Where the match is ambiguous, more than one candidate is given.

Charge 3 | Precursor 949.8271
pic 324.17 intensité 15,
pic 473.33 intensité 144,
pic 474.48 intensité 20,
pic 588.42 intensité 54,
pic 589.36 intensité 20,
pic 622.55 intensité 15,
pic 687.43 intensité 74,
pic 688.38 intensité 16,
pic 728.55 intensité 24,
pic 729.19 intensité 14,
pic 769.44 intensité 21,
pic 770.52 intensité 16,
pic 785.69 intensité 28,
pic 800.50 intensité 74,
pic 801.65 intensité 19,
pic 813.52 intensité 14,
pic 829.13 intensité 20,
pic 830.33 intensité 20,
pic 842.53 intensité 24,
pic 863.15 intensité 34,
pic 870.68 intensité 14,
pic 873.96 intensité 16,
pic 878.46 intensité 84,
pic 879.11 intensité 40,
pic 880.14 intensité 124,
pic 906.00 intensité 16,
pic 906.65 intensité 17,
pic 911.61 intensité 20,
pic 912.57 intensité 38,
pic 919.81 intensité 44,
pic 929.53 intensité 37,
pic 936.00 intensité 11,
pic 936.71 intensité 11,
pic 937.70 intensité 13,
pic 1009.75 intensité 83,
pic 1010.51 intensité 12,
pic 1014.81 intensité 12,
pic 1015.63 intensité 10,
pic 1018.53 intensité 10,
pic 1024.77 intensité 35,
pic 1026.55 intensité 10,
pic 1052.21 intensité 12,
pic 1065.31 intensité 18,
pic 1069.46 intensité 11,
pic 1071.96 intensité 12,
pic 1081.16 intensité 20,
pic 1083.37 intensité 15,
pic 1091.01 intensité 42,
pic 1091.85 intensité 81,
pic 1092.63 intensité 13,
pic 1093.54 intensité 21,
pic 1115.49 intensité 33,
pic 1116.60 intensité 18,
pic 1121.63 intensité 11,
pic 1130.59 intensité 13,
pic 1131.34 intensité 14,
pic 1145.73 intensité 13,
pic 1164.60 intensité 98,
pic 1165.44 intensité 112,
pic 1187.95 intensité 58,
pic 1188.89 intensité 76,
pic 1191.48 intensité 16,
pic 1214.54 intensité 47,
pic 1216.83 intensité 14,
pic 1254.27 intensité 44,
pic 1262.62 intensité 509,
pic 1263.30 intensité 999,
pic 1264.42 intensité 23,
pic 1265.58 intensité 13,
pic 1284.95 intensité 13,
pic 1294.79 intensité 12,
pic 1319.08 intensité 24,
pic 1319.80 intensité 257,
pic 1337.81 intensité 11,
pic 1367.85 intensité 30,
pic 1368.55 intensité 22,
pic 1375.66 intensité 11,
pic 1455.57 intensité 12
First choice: LPLPVFYFDVSNPDKWEIVDGLQR
P(correct): 99%
Error: -1.7 ppm | Bonds covered: 16 of 23 | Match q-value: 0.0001 | Neutral mass: 2846.459 Da
Peak annotations:
- y4, 473.33
- y4 M+1, 474.48
- y5, 588.42
- y5 M+1, 589.36
- y6, 687.43
- y6 M+1, 688.38
- y12++, 728.55
- y13++, 785.69
- y7, 800.50
- y7 M+1, 801.65
- y14++, 829.13
- y15++, 878.46
- y22+++, 880.14
- y8-H2O, 911.61
- y8, 929.53
- y17++, 1009.75
- b17++, 1024.77
- b18++, 1081.16
- y18++, 1091.01
- y9, 1115.49
- y9 M+1, 1116.60
- y19++, 1164.60
- y21++, 1262.62
- y22++, 1319.08
- y23++, 1367.85

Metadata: The study's record names Bathymodiolus thermophilus and Bathymodiolus azoricus. Sample conditions: material: gill tissue. The proteins were cleaved with trypsin. Fragment masses are of low resolution, good to about 0.5 m/z.